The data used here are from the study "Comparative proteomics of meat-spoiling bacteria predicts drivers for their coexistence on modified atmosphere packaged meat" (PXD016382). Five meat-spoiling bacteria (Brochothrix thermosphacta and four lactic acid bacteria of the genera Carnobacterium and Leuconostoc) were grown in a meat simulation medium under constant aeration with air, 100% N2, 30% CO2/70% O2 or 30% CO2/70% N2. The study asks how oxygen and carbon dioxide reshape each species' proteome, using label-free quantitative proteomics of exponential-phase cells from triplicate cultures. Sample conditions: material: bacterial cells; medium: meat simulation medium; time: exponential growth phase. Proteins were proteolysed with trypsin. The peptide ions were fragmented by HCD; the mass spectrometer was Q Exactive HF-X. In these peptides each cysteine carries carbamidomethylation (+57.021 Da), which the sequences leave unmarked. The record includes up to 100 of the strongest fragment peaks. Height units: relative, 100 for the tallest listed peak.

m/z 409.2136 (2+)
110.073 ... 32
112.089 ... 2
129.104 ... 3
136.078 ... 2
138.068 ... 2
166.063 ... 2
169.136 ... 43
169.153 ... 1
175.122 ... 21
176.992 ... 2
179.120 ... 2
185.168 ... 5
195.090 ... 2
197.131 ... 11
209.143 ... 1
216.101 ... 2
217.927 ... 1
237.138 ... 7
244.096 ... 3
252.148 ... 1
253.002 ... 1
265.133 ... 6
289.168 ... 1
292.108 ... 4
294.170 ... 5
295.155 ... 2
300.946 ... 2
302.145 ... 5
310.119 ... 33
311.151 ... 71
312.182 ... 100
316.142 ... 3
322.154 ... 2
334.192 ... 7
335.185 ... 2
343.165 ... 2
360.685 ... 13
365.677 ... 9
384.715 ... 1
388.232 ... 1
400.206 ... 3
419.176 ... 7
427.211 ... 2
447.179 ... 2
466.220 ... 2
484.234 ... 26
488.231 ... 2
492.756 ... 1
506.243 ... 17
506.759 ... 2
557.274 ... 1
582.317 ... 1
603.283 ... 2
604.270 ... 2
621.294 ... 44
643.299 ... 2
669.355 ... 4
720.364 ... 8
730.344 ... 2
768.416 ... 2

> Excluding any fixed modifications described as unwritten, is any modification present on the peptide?
No, nothing to report.

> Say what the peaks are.
- 110.073: H immonium
- 112.089: R-17 immonium
- 169.136: a2
- 175.122: y1
- 179.120: b2-18
- 195.090: HG internal
- 197.131: b2
- 209.143: VH-28 internal
- 237.138: VH internal
- 294.170: y2-18
- 295.155: y2-17
- 302.145: y5-18(2+)
- 310.119: HGD internal
- 311.151: y5(2+)
- 312.182: y2
- 322.154: b6(2+)
- 334.192: b3
- 360.685: y6(2+)
- 400.206: precursor-18(2+)
- 427.211: y3
- 447.179: HGDH internal
- 466.220: y4-18
- 484.234: y4
- 488.231: b5-18
- 506.243: b5
- 603.283: y5-18
- 604.270: y5-17
- 621.294: y5
- 643.299: b6
- 720.364: y6

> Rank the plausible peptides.
PVHGDHR
Chance of being right: 99%

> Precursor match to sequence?
theoretical_mz=409.2068; error=+16.6 ppm.

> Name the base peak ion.
At m/z 312.182: y2, corresponding to the last 2 residues (HR), charge 1+.